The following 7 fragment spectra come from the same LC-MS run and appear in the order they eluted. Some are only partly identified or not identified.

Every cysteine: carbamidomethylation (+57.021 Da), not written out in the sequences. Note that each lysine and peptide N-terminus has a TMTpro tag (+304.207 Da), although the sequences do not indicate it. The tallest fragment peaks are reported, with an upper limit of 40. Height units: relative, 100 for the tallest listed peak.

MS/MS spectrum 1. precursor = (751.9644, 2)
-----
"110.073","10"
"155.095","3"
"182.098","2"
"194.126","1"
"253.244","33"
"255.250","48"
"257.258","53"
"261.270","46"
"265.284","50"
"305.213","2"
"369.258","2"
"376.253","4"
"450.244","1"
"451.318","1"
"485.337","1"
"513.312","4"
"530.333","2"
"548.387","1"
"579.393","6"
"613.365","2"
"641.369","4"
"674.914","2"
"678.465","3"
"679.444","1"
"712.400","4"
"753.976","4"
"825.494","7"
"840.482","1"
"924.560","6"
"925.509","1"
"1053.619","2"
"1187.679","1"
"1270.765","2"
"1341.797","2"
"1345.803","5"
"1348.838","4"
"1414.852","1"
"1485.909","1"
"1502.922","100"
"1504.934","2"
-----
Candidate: AHQALVQK
Confidence in the match: 0.90
Close rivals: none
Mass error: -5.5 ppm
Marked peaks: 110.073 [H immonium], 305.213 [intact tag], 376.253 [b1], 451.318 [y1], 513.312 [b2], 613.365 [a3], 641.369 [b3], 712.400 [b4], 825.494 [b5], 924.560 [b6]

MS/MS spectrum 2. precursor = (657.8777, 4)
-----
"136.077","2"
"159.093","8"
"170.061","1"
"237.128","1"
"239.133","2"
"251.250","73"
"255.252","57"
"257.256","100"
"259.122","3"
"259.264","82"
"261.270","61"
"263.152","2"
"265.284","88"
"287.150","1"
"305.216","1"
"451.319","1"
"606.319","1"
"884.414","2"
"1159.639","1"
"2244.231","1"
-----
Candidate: WDYDKNEWKK
Confidence in the match: 0.90
Close rivals: none
Mass error: -1.4 ppm
Protein: Cytochrome c oxidase subunit 4 (LOC100770670, G3GRW1)
Taxon: Cricetulus griseus
Marked peaks: 136.077 [Y immonium], 159.093 [W immonium], 305.216 [intact tag], 451.319 [y1], 606.319 [b2], 884.414 [b4]

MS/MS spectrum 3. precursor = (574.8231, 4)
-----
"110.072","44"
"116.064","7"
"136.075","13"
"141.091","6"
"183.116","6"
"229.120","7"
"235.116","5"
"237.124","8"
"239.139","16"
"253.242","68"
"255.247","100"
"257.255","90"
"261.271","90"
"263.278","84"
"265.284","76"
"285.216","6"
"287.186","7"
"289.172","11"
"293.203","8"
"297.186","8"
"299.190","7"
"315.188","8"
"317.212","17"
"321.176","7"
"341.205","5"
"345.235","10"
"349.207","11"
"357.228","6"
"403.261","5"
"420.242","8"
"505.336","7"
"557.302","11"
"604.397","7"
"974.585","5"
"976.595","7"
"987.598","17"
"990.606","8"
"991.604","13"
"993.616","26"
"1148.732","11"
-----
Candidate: DHLVTAYNHLFETK
Confidence in the match: 0.60
Close rivals: other, 0.40
Marked peaks: 110.072 [H immonium], 136.075 [Y immonium], 341.205 [y3²⁺], 420.242 [b1], 557.302 [b2]

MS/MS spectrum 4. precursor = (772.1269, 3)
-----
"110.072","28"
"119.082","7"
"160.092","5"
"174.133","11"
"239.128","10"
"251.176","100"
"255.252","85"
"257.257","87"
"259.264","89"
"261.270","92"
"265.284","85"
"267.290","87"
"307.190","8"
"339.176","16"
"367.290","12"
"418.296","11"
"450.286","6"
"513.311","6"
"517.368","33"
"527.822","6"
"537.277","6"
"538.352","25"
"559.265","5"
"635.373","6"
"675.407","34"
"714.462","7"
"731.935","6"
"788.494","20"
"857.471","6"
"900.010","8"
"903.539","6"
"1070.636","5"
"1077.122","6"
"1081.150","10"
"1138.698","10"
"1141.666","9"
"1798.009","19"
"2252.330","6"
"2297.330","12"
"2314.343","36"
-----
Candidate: LVPLNTQSQQLIHSK
Confidence in the match: 0.90
Close rivals: none
Mass error: -3.3 ppm
Marked peaks: 110.072 [H immonium], 418.296 [b1], 517.368 [b2], 538.352 [y2], 675.407 [y3], 788.494 [y4], 1070.636 [b7], 1798.009 [y13]

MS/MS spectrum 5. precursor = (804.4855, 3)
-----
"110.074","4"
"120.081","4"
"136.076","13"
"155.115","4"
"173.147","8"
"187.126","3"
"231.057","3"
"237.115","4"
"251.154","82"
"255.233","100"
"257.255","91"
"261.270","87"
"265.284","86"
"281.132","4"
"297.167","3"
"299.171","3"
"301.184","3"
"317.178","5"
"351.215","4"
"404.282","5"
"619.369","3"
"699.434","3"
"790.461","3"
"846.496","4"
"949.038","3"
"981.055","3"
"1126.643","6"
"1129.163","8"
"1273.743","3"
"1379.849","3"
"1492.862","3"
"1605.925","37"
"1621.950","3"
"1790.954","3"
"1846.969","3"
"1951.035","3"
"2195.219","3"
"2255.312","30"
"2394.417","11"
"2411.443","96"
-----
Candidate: VLGTDELYGYLKK
Confidence in the match: 0.75
Close rivals: other, 0.25
Marked peaks: 136.076 [Y immonium], 404.282 [b1], 790.461 [b5], 981.055 [b12²⁺], 1379.849 [y6]

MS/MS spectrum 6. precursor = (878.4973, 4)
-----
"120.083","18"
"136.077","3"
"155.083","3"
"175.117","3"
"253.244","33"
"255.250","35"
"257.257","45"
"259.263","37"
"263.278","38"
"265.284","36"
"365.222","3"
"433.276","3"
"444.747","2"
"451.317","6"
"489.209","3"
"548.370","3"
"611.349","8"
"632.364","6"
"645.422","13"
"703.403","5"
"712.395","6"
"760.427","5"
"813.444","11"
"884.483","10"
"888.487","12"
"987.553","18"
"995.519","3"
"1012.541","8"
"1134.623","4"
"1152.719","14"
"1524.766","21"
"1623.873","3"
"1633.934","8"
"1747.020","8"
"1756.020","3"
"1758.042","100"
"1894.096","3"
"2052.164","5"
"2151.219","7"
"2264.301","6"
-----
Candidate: GSASLKPPTADLFTGVLPNNYNPPK
Confidence in the match: 0.90
Close rivals: none
Mass error: -2.9 ppm
Marked peaks: 136.077 [Y immonium], 451.317 [y1], 548.370 [y2], 645.422 [y3], 1152.719 [b6], 1633.934 [b11], 1747.020 [b12], 1894.096 [b13], 2052.164 [b15], 2151.219 [b16], 2264.301 [b17]
Likely co-fragmented peptide: QAQAGQVFENFVQATTCK, charge 3, m/z 879.13; its peaks: 611.349 [y2], 632.364 [b3], 703.403 [b4], 712.395 [y3], 760.427 [b5], 813.444 [y4], 884.483 [y5], 888.487 [b6], 987.553 [b7], 1012.541 [y6], 1134.623 [b8], 1524.766 [b11]

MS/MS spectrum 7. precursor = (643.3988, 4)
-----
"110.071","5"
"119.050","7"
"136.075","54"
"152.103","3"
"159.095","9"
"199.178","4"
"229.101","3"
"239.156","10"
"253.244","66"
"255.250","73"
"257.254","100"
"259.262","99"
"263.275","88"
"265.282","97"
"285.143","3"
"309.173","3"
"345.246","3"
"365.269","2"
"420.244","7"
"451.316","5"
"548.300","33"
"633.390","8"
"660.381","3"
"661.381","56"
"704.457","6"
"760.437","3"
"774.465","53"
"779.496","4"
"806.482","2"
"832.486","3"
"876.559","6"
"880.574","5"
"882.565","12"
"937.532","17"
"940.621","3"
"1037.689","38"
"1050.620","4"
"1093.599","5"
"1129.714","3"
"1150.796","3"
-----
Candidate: DQLIYLLEQLPGKK
Confidence in the match: 0.99
Close rivals: none
Mass error: -0.2 ppm
Marked peaks: 136.075 [Y immonium], 420.244 [b1], 451.316 [y1], 548.300 [b2], 633.390 [a3], 661.381 [b3], 704.457 [y7²⁺], 774.465 [b4], 937.532 [b5], 1037.689 [y4], 1050.620 [b6], 1150.796 [y5]

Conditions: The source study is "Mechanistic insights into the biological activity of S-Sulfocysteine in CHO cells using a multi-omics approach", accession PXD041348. Organism: Cricetulus griseus. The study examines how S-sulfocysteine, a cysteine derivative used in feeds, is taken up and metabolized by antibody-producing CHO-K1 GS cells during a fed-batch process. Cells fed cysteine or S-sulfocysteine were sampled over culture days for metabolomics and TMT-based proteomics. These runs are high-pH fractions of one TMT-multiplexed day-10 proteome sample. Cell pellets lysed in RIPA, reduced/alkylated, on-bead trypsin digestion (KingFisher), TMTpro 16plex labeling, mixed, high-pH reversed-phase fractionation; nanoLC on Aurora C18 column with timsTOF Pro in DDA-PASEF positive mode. Digestion: trypsin. Run on timsTOF Pro.